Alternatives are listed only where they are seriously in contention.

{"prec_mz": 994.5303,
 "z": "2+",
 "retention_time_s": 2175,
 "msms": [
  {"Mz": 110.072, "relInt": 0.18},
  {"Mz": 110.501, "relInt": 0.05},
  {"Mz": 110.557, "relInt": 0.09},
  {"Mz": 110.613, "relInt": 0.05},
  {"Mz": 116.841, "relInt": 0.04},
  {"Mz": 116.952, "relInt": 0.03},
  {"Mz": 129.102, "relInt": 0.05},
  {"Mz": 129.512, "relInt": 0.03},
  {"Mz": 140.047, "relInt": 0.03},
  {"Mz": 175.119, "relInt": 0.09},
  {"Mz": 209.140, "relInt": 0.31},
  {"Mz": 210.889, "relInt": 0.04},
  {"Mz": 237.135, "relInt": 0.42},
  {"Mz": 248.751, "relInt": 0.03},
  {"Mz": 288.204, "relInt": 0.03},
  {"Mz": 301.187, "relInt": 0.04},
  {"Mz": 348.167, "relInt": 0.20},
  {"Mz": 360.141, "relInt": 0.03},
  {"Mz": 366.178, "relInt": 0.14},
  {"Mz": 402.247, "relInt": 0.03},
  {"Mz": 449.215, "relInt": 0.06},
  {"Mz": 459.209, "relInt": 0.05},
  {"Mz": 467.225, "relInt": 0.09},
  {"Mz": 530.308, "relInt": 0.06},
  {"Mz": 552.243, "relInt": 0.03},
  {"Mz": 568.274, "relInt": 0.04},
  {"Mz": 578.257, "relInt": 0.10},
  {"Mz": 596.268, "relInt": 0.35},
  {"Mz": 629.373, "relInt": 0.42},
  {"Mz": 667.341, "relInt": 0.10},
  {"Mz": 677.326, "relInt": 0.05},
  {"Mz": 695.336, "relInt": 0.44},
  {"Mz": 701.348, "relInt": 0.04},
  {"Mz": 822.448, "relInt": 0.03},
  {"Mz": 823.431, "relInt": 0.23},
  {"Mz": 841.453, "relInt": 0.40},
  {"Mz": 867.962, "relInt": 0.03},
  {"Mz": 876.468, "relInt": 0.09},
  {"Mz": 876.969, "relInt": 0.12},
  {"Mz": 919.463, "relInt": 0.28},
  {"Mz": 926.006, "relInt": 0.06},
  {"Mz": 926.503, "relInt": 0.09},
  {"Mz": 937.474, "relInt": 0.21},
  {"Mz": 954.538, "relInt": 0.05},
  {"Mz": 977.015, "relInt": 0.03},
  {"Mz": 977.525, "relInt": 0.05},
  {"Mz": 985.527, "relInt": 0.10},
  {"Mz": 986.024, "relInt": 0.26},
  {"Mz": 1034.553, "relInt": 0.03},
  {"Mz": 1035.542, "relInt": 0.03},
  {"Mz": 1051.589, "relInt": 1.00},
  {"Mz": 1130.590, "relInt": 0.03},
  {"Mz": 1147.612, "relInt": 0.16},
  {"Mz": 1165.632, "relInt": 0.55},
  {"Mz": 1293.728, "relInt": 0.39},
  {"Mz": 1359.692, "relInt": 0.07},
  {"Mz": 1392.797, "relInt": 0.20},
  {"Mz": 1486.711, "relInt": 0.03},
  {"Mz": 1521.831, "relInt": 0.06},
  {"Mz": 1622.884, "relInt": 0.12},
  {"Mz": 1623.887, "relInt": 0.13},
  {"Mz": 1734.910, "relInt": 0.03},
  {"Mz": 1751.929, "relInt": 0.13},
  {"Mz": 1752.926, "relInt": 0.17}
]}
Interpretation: HVETEVKNPLPDVQNIR
Confidence: 99%
Modifications: none
Molecular formula: C86H142N26O28
Theoretical neutral mass: 1987.0487 Da
Mass error: -1.3 ppm
Intensity explained: 92%
Cleavages seen: 15 of 16
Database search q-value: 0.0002
Neutral mass: 1987.046 Da
Marked peaks: 175.119 -> y1, 288.204 -> y2, 402.247 -> y3, 530.308 -> y4, 629.373 -> y5, 841.453 -> y7, 954.538 -> y8, 1051.589 -> y9, 1165.632 -> y10, 1293.728 -> y11, 1392.797 -> y12, 1521.831 -> y13, 1622.884 -> y14, 1751.929 -> y15, 876.468 -> y15 2+, 926.006 -> y16 2+, 237.135 -> b2, 366.178 -> b3, 467.225 -> b4, 596.268 -> b5, 695.336 -> b6, 823.431 -> b7, 937.474 -> b8, 1147.612 -> b10, 1359.692 -> b12, 1734.910 -> y15-NH3, 867.962 -> y15-NH3 2+, 348.167 -> b3-H2O, 449.215 -> b4-H2O, 578.257 -> b5-H2O, 677.326 -> b6-H2O, 919.463 -> b8-H2O, 1130.590 -> b10-NH3, 209.140 -> a2, 568.274 -> a5, 667.341 -> a6, 985.527 -> prec-H2O 2+, 986.024 -> prec-NH3 2+, 360.141 -> int(ETE), 459.209 -> int(VETE), 110.072 -> immonium H, 876.969 -> y15 2+ M+1, 926.503 -> y16 2+ M+1, 1623.887 -> y14 M+1, 1752.926 -> y15 M+1

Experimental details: The sample derives from Actinia fragacea. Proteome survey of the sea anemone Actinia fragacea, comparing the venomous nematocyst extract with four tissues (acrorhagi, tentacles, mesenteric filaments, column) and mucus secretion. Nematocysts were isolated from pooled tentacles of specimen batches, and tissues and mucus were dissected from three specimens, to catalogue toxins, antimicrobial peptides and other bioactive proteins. Experimental condition: extract: SDT buffer protein extract, trypsin digest. Digest: trypsin. Instrument: Q Exactive HF (fragmentation by HCD).